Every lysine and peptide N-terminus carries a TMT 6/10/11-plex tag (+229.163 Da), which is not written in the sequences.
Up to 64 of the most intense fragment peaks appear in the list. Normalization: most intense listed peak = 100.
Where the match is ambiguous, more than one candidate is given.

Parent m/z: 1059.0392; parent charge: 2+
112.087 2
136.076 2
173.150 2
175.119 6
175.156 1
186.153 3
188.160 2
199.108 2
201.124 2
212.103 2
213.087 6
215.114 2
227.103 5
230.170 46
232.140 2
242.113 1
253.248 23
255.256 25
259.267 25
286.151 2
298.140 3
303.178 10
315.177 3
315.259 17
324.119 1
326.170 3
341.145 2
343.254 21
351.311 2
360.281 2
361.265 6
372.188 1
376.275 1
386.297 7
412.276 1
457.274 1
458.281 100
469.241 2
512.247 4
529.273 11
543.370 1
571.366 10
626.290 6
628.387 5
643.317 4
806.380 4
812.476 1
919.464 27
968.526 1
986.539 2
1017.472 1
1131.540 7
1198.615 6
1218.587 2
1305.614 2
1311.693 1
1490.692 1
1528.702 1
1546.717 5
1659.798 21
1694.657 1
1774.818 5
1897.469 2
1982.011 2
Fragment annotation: 175.119 is y1 +R; 232.140 is y2 +G; 303.178 is y3 +A; 529.273 is y5 +PE; 643.317 is y6 +N; 806.380 is y7 +Y; 919.464 is y8 +I; 1131.540 is y10 +PD; 1305.614 is y12 +SS; 1546.717 is y15 +GPS; 1659.798 is y16 +I; 1774.818 is y17 +N[Deamidated]; 343.254 is b1 +L; 458.281 is b2 +N[Deamidated]; 571.366 is b3 +I; 628.387 is b4 +G; 812.476 is b6 +PS; 986.539 is b8 +SS; 1198.615 is b10 +PD; 1311.693 is b11 +I; 215.114 is y2-17; 286.151 is y3-17; 512.247 is y5-17; 626.290 is y6-17; 1017.472 is y9-17; 1528.702 is y15-18; 968.526 is b8-18; 315.259 is a1; 543.370 is a3; 199.108 is PE-28 internal; 212.103 is NP internal; 213.087 is PD internal; 227.103 is PE internal; 242.113 is GPS internal; 298.140 is PEA internal; 326.170 is PDI internal; 341.145 is NPE internal; 112.087 is immonium R-17; 136.076 is immonium Y; 230.170 is whole tag
Sequences that fit:
1. LN[Deamidated]IGPSSSPDIYNPEAGR	0.99
Elemental formula: C89[13C]4H146N23[15N]O32; Intensity explained: 75%; Backbone bonds with an ion: 13 of 17; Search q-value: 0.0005

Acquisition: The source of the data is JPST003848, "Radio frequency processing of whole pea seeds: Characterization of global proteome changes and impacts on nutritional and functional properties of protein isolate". The sample was taken from Lathyrus oleraceus subsp. oleraceus. The peptides come from proteins digested with trypsin. What were the spectra measured on? Q Exactive.